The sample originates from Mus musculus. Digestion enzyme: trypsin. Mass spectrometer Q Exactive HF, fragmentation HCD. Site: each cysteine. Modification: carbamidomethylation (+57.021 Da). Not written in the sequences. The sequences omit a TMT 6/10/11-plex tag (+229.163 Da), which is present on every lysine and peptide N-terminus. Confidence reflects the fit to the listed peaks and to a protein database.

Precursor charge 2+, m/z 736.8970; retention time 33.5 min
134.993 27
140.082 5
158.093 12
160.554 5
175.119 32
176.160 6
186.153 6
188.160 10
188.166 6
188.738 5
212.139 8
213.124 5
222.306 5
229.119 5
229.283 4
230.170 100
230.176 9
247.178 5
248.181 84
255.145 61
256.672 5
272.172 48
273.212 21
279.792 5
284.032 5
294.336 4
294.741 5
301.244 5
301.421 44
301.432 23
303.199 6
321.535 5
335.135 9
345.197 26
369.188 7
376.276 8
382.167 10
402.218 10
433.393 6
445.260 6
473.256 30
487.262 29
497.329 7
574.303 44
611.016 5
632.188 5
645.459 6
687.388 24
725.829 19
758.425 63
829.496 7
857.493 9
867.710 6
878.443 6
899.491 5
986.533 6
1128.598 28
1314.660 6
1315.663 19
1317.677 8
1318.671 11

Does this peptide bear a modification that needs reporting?
No, none.

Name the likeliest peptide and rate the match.
DGATLAVETNPR
Certainty: very high, 99%

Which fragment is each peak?
175.12  y1
272.17  y2
487.26  y4
899.49  y8
1128.60  y11
345.20  b1
402.22  b2
473.26  b3
574.30  b4
687.39  b5
758.43  b6
857.49  b7
986.53  b8
158.09  y1-NH3
255.15  y2-NH3
369.19  y3-NH3
445.26  a3
829.50  a7
229.12  int(VE)
230.17  intact tag

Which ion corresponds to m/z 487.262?
The ion at m/z 487.262 is y4, corresponding to the last 4 residues (TNPR), charge 1+.

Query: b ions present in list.
b1, b2, b3, b4, b5, b6, b7 and b8.